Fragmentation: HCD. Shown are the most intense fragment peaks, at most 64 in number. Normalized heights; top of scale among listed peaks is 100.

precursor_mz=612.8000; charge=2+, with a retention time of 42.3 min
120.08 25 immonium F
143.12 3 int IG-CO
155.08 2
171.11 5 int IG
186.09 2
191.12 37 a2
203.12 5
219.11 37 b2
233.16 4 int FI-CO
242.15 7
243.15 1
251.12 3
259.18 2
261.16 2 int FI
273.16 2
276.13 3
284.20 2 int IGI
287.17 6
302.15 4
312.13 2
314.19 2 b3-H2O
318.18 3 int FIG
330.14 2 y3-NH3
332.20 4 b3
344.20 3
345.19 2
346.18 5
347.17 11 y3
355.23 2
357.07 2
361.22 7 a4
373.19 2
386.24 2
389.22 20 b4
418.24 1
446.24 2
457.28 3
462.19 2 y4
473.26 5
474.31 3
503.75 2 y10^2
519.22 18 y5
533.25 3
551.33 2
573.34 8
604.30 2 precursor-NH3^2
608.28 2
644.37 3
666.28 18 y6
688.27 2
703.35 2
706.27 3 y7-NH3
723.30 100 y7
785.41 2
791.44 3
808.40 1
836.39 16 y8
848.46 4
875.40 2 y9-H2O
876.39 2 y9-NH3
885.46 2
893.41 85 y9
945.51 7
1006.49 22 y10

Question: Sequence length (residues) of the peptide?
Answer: The peptide has 12 residues.

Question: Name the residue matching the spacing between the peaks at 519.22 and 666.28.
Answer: The gap is 147.06, which matches phenylalanine (F), residue mass 147.07.

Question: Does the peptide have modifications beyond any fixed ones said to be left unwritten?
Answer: Modifications to report: none.

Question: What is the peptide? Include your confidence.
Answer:
* AFIGIGFGDRGD [90%]